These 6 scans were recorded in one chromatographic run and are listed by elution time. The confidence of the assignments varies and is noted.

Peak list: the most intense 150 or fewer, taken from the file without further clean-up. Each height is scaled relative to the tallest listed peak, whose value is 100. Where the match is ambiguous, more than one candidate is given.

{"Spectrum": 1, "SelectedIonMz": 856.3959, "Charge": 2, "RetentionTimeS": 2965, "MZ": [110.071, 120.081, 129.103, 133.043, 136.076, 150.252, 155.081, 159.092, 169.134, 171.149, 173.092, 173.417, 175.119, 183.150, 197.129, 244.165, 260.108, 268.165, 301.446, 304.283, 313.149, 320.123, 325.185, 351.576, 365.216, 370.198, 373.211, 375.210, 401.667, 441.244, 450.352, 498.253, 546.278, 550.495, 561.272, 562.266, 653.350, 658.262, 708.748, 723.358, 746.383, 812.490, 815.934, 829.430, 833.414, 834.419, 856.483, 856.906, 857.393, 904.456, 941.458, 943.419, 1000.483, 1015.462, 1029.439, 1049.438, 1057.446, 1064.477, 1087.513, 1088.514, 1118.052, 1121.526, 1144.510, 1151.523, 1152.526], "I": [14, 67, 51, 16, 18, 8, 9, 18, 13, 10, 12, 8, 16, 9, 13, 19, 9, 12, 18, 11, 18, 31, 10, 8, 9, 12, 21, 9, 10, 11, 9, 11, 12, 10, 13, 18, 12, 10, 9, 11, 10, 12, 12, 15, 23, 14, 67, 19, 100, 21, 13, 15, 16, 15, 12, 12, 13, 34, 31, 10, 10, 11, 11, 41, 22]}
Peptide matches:
  GAFGDLSC[+57.0215]ASAIM[+15.9949]GNPK, 90%
Error: +3.9 ppm; Intensity explained: 38%
Ion assignments: 120.081 (imm F), 129.103 (y1-H2O), 133.043 (imm C(cam)), 244.165 (y2), 320.123 (internal-FGD), 561.272 (b6), 562.266 (y5), 746.383 (y7), 833.414 (y8), 834.419 (y8 isotope), 904.456 (y9), 1000.483 (y10-CH4SO), 1064.477 (y10), 1087.513 (y11-CH4SO), 1088.514 (y11-CH4SO isotope), 1151.523 (y11), 1152.526 (y11 isotope)

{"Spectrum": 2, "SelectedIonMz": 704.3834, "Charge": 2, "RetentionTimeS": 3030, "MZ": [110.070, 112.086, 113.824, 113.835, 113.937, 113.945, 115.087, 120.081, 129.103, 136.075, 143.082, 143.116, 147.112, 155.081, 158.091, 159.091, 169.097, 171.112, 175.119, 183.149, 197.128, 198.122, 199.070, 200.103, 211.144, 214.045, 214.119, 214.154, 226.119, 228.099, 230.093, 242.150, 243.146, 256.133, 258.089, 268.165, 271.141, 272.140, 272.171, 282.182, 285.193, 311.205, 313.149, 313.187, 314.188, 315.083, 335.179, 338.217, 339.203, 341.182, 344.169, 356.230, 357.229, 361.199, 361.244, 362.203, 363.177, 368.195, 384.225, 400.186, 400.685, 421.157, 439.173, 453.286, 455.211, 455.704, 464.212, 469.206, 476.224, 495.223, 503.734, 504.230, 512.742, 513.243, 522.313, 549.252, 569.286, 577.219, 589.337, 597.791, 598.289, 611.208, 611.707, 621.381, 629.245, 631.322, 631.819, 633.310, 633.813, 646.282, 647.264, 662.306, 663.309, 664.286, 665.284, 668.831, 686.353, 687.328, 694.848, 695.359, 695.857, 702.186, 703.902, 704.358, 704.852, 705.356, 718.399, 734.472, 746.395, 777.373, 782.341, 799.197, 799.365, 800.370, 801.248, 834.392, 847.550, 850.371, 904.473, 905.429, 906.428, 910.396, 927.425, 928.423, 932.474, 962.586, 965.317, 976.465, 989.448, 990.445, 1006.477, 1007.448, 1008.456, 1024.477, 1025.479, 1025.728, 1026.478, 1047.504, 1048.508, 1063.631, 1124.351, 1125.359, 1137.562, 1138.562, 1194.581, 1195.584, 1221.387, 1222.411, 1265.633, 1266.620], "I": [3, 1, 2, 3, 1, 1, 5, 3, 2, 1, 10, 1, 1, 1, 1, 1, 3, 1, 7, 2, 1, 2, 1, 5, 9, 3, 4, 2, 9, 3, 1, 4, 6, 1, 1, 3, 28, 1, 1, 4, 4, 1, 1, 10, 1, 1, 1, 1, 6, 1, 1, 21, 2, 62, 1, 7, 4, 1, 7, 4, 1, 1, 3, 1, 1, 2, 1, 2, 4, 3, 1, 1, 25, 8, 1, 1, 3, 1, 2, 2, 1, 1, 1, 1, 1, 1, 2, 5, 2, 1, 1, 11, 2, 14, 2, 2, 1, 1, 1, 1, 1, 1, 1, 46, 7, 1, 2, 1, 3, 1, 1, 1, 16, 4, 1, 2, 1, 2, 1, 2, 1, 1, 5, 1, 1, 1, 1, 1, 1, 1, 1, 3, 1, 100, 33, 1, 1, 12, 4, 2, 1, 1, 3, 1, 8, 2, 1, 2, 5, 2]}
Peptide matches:
  DTQTDIIVHLPR, 55%
Ion assignments: 110.070 (imm H), 112.086 (imm R-NH3), 158.091 (y1-NH3), 175.119 (y1), 199.070 (b2-H2O), 272.171 (y2), 522.313 (y4), 621.381 (y5), 695.857 (precursor-NH3^2), 734.472 (y6), 847.550 (y7), 962.586 (y8), 1006.477 (b9-NH3), 1063.631 (y9)

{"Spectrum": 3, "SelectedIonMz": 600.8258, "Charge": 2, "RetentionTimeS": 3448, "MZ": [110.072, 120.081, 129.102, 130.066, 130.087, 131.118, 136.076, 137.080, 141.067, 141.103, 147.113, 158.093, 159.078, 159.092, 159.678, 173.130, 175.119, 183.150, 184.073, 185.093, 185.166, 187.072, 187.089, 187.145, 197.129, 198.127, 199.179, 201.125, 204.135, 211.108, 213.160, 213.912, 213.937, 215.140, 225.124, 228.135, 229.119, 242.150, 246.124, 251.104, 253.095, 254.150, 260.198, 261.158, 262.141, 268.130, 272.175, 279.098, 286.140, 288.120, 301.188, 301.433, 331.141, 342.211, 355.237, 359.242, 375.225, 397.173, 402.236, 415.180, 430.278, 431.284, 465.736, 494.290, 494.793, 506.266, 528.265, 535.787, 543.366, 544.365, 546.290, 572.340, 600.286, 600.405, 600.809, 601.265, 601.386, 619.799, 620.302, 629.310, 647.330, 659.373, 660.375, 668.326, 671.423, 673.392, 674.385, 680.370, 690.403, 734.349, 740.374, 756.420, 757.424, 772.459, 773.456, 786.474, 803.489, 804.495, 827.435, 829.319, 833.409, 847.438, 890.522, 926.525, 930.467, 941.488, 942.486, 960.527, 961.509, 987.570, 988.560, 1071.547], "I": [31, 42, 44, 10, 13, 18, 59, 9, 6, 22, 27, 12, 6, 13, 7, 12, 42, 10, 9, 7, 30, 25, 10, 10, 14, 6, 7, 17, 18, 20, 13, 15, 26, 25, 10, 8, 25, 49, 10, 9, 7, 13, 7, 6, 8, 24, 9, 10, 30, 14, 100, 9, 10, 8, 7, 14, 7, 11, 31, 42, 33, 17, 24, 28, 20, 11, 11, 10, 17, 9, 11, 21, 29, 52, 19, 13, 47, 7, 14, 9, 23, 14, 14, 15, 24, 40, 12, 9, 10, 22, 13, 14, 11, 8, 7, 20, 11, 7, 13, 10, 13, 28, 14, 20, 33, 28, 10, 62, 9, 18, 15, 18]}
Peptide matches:
  [+27.9949]-VTGEITGLTPGK, 85%
Error: -2.3 ppm; Intensity explained: 26%
Ion assignments: 129.102 (y1-H2O), 130.087 (y1-NH3), 147.113 (y1), 201.125 (a2), 204.135 (y2), 211.108 (b2-H2O), 229.119 (b2), 268.130 (b3-H2O), 286.140 (b3), 288.120 (internal-TGE), 301.188 (y3), 397.173 (b4-H2O), 402.236 (y4), 415.180 (b4), 528.265 (b5), 572.340 (y6), 629.310 (b6), 668.326 (b7-H2O), 673.392 (y7), 786.474 (y8)

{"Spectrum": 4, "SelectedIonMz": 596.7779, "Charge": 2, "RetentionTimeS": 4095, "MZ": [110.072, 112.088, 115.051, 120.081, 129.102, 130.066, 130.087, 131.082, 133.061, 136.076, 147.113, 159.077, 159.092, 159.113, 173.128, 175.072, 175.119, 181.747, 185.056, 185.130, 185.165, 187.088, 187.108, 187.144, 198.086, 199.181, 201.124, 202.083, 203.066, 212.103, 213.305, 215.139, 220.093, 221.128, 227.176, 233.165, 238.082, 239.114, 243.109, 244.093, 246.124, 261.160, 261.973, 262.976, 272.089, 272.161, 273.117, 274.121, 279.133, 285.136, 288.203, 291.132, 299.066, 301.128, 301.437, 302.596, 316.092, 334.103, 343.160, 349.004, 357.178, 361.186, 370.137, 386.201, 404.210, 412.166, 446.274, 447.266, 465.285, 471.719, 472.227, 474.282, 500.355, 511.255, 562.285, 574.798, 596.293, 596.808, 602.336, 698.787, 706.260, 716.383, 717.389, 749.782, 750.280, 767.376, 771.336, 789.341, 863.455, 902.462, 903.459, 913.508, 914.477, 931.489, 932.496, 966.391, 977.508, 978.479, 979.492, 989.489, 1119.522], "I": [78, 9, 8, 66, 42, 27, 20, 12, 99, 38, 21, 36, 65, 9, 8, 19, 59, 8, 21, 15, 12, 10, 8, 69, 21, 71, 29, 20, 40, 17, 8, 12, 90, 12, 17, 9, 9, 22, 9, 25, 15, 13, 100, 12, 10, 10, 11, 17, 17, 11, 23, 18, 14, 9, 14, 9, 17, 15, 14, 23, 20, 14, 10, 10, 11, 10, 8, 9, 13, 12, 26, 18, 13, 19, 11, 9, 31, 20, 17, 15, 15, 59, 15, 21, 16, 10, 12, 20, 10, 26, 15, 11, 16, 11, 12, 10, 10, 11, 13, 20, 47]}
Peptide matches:
  DSSWNQWLR at M+1, 90%
Intensity explained: 19%
Ion assignments: 112.088 (imm R-NH3), 159.092 (imm W), 175.072 (a2), 175.119 (y1), 185.056 (b2-H2O), 203.066 (b2), 272.089 (b3-H2O), 288.203 (y2), 474.282 (y3), 602.336 (y4), 716.383 (y5), 717.389 (y5 isotope), 902.462 (y6), 903.459 (y6 isotope), 989.489 (y7)

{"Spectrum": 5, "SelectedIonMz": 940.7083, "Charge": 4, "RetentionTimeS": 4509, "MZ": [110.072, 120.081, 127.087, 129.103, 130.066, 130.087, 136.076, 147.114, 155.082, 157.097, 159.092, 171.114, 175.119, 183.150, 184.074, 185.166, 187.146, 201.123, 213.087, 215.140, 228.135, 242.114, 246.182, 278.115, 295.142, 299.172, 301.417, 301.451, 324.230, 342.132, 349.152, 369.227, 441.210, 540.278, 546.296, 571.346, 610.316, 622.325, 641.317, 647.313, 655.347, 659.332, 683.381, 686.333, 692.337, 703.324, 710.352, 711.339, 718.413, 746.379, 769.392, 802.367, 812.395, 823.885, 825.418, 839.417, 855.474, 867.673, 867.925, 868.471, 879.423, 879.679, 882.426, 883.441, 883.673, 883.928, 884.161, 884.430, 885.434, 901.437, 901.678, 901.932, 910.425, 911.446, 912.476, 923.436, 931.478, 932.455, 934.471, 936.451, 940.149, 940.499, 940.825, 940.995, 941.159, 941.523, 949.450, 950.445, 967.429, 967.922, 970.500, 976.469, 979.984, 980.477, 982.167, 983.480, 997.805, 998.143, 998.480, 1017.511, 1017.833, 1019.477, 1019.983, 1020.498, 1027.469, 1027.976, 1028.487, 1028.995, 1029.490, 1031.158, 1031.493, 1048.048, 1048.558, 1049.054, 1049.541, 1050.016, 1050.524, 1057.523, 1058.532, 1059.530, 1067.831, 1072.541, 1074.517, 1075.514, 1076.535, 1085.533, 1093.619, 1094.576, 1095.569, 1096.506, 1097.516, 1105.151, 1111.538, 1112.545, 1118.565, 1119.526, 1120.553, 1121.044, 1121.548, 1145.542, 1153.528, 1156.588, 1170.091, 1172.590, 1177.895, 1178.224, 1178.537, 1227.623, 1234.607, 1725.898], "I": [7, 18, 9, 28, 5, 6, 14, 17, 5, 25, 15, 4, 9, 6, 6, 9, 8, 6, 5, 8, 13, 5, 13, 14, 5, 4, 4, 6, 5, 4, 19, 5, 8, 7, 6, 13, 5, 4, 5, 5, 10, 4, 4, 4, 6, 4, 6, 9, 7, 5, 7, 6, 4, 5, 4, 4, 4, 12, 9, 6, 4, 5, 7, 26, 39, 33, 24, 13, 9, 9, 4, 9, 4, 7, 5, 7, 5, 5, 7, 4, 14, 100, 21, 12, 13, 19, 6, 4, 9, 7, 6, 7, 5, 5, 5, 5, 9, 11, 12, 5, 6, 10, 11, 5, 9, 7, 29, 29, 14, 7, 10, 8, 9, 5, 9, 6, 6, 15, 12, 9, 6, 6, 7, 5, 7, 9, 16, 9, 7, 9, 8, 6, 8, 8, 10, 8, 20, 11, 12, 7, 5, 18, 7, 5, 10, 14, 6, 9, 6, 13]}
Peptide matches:
  GVAPGSAQVFDFM[+15.9949]EAHGLSQDWALAVSDHFPVEVK at M+2, 75%
  GVAP[+15.9949]GSAQVFDFMEAHGLSQDWALAVSDHFPVEVK at M+2, 10%
Ion assignments under the best match: 110.072 (imm H), 120.081 (imm F), 129.103 (a2), 130.087 (y1-NH3), 147.114 (y1), 157.097 (b2), 159.092 (imm W), 228.135 (b3), 242.114 (internal-PGS), 246.182 (y2), 299.172 (internal-AQV), 441.210 (internal-PGSAQ), 540.278 (b7), 571.346 (y5), 718.413 (y6), 769.392 (y21^3), 855.474 (y7), 970.500 (y8), 997.805 (y26^3), 998.143 (y26^3 isotope), 998.480 (y26^3 2nd isotope), 1049.541 (y19^2), 1057.523 (y9), 1058.532 (y9 isotope), 1059.530 (y9 2nd isotope)

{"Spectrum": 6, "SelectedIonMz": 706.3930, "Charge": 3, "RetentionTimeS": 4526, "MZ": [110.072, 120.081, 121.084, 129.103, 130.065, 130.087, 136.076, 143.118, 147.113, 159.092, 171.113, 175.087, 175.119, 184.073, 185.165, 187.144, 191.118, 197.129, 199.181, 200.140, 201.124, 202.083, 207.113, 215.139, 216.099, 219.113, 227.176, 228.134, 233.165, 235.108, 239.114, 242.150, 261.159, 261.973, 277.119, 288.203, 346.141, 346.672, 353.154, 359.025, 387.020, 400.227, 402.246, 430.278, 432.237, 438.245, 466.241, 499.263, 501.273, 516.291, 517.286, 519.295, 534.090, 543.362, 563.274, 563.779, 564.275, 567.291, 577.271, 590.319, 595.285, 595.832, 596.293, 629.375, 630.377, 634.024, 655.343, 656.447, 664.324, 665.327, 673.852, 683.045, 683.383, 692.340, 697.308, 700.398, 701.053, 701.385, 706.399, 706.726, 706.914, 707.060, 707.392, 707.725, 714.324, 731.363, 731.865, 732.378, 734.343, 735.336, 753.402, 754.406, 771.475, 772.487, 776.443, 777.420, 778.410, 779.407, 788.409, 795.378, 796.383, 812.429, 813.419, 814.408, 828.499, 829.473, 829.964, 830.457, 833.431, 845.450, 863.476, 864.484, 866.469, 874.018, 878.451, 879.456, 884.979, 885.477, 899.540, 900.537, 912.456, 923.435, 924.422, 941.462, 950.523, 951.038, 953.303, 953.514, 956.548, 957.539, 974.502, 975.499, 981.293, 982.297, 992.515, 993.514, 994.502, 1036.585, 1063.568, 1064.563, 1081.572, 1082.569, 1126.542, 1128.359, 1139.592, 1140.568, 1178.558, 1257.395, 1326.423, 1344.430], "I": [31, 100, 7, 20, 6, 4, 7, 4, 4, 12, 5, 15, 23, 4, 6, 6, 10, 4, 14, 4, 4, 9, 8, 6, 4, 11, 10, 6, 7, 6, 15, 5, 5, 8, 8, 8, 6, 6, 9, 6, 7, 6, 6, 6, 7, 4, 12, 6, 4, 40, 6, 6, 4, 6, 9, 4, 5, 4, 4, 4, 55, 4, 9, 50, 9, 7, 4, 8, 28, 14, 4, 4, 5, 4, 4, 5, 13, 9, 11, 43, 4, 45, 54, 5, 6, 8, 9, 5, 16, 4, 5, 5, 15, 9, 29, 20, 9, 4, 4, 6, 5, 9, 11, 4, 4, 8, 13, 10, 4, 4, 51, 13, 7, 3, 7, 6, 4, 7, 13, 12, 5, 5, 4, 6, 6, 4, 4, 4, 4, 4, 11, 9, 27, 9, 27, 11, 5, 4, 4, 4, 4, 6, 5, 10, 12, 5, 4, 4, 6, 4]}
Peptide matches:
  AFLQH[+57.0215]VISQHQDLLAAIR, 65%
Ion assignments: 110.072 (imm H), 120.081 (imm F), 121.084 (imm F isotope), 175.119 (y1), 191.118 (a2), 219.113 (b2), 288.203 (y2), 430.278 (y4), 466.241 (internal-ISQH), 543.362 (y5), 656.447 (y6), 673.852 (b11^2), 700.398 (precursor-H2O^3), 731.363 (b12^2), 731.865 (b12^2 isotope), 753.402 (b6), 754.406 (b6 isotope), 771.475 (y7), 884.979 (y15-NH3^2), 885.477 (y15-NH3^2 isotope), 899.540 (y8), 900.537 (y8 isotope), 953.514 (b8), 1036.585 (y9), 1063.568 (b9-H2O), 1064.563 (b9-NH3), 1081.572 (b9)

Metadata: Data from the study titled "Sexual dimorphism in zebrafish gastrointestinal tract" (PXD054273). Material from Danio rerio was analysed. Sample details: material: gastrointestinal tract. Proteins were cut into peptides with trypsin. Run on Q Exactive HF, fragmented with HCD.